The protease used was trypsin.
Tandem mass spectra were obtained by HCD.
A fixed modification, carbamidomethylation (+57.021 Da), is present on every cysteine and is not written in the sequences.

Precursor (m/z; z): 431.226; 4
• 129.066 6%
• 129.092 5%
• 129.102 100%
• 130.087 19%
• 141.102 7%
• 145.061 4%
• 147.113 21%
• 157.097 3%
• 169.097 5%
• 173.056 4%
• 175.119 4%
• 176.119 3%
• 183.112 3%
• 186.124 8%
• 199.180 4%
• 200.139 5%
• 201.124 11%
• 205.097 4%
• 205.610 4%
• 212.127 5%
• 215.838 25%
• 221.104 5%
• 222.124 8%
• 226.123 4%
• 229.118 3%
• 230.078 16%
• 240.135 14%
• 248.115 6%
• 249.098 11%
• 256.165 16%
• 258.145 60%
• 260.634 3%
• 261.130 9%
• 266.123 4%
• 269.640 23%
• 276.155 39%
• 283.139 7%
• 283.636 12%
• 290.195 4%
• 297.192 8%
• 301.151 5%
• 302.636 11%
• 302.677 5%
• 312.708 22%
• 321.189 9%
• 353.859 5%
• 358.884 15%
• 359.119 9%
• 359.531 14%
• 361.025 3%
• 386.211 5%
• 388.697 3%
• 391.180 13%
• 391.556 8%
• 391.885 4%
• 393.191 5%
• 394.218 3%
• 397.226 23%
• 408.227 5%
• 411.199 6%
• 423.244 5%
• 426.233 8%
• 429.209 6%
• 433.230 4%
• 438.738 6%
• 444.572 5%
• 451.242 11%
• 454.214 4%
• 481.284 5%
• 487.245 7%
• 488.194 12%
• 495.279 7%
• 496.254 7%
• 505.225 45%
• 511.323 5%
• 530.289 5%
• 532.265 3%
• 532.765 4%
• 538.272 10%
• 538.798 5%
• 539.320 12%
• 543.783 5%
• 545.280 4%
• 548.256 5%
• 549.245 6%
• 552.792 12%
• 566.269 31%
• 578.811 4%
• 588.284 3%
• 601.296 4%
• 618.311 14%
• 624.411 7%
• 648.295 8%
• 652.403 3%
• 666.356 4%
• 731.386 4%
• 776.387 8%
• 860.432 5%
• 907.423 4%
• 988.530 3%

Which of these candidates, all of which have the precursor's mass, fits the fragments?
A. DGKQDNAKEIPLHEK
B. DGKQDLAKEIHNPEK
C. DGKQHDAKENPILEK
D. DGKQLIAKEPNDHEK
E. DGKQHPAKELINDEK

Best fit: E
b and y ions matched in the spectrum: 5 for A, 7 for B, 9 for C, 5 for D and 21 for E.

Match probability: 99%
Matched peaks: 129.102: y1-H2O, 258.145: y2-H2O, 505.225: y4, 276.155: y2, 566.269: b5, 147.113: y1, 130.087: y1-NH3, 618.311: y5, 391.180: y3, 552.792: b10^2+, 283.636: b5^2+, 488.194: y4-NH3, 539.320: internal PAKEL, 451.242: internal GKQH, 538.272: a5, 359.119: internal NDE, 297.192: internal PAK, 426.233: internal PAKE, 496.254: b9^2+, 283.139: b3-H2O, 487.245: b9-H2O^2+, 411.199: b4-H2O, 429.209: b4, 549.245: b5-NH3, 301.151: b3, 860.432: y7, 548.256: b5-H2O, 530.289: y9^2+, 386.211: y10^3+, 543.783: b10-H2O^2+, 444.572: b12^3+, 353.859: y9^3+, 578.811: y10^2+, 145.061: a2, 731.386: y6, 173.056: b2, 666.356: b12^2+, 394.218: internal KQH, 988.530: y8, 652.403: internal PAKELI